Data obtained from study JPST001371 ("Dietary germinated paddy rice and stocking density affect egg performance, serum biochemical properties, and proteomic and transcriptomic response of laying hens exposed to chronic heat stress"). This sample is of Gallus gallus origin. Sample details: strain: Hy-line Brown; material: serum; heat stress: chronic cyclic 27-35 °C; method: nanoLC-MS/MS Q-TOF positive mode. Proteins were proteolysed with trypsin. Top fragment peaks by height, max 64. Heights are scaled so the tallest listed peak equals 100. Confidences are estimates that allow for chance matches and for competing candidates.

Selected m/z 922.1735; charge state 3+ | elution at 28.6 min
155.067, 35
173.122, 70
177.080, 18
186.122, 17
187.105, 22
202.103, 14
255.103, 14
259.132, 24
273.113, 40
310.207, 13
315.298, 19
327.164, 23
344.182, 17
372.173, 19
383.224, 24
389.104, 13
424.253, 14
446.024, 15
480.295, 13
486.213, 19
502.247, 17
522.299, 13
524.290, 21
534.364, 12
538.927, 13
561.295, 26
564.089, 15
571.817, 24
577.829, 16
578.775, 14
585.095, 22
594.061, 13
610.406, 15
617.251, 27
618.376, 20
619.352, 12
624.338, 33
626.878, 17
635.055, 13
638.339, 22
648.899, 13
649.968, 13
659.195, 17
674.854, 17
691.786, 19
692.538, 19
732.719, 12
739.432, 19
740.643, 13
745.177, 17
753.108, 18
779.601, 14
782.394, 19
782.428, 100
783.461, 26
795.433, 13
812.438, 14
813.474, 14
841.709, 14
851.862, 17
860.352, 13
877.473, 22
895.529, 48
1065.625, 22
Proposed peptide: TGNVNPLVVDLVTYTLGLLPSPTPKR
Reliability: good
PTMs: none | Formula: C126H210N32O37 | Monoisotopic mass: 2763.5535 Da | Error: -19.8 ppm | Cleavages seen: 7 of 25 | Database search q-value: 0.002 | Species: Gallus gallus | Neutral mass: 2763.499 Da | Order taken from the database: T1-N3, P6-V8, V9-L16, G17-L18, P20-R26
Annotated peaks:
155.067, 35 "?"
173.122, 70 "?"
177.080, 18 "?"
186.122, 17 "?"
187.105, 22 "?"
202.103, 14 "?"
255.103, 14 "b3-H2O"
259.132, 24 "?"
273.113, 40 "b3"
310.207, 13 "int(PLV)"
315.298, 19 "?"
327.164, 23 "?"
344.182, 17 "a4"
372.173, 19 "b4"
383.224, 24 "y7-NH3(2+)"
389.104, 13 "?"
424.253, 14 "?"
446.024, 15 "?"
480.295, 13 "?"
486.213, 19 "b5"
502.247, 17 "?"
522.299, 13 "?"
524.290, 21 "y10-H2O(2+)"
534.364, 12 "?"
538.927, 13 "?"
561.295, 26 "?"
564.089, 15 "?"
571.817, 24 "?"
577.829, 16 "?"
578.775, 14 "?"
585.095, 22 "?"
594.061, 13 "?"
610.406, 15 "?"
617.251, 27 "?"
618.376, 20 "?"
619.352, 12 "?"
624.338, 33 "?"
626.878, 17 "?"
635.055, 13 "?"
638.339, 22 "?"
648.899, 13 "?"
649.968, 13 "?"
659.195, 17 "?"
674.854, 17 "?"
691.786, 19 "?"
692.538, 19 "?"
732.719, 12 "?"
739.432, 19 "?"
740.643, 13 "?"
745.177, 17 "?"
753.108, 18 "?"
779.601, 14 "?"
782.394, 19 "?"
782.428, 100 "y7"
783.461, 26 "?"
795.433, 13 "b8"
812.438, 14 "?"
813.474, 14 "y15-NH3(2+)"
841.709, 14 "?"
851.862, 17 "?"
860.352, 13 "?"
877.473, 22 "b9-NH3"
895.529, 48 "y8"
1065.625, 22 "y10"